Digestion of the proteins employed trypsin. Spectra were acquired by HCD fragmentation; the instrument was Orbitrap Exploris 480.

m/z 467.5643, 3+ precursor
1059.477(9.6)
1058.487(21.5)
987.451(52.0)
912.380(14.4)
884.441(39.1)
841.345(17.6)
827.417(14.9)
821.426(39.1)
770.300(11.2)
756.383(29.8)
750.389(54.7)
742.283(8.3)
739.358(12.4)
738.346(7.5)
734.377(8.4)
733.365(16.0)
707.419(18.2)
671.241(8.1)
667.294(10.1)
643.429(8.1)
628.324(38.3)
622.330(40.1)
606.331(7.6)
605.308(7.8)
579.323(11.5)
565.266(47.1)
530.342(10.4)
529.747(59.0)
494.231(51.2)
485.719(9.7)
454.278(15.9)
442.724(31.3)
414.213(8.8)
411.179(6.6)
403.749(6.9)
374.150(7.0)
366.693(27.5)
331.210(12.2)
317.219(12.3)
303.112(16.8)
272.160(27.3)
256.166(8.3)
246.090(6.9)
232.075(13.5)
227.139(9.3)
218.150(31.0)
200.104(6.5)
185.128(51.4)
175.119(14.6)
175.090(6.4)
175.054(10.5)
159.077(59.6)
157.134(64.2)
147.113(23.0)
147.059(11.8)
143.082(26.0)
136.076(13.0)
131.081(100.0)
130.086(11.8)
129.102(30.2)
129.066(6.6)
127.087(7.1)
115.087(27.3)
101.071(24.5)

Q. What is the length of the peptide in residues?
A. The peptide has 14 residues.

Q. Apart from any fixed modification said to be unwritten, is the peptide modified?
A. Yes, this peptide carries propionamide on C10.

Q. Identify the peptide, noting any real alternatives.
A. SALAACGAQC(+71.04)HVAK
Confidence: 90%

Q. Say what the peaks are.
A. Imm-Q 101.07; internal AA-28 115.09; internal GA 129.07; y1-18 129.10; y1-17 130.09; a2 131.08; internal AA 143.08; internal AC-28 147.06; y1 147.11; internal AL-28 157.13; b2 159.08; internal AC 175.05; internal AL 185.13; internal AQ 200.10; y2 218.15; internal ACG 232.08; internal AAC 246.09; internal ALA 256.17; b3 272.16; internal QC(+71.04) 303.11; y3 317.22; internal AQC(+71.04) 374.15; internal C(+71.04)HV 411.18; y7(2+) 414.21; y8(2+) 442.72; y4 454.28; y9-17(2+) 485.72; y9(2+) 494.23; y10(2+) 529.75; y11(2+) 565.27; y5 628.32; y6-17 739.36; y6 756.38; y7 827.42; y8 884.44; y9 987.45; y10 1058.49

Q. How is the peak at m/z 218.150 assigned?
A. m/z 218.150 is y2: the last 2 residues (AK), charge 1+.

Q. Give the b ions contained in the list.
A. b2 and b3.

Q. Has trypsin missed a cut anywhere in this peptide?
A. No site was missed.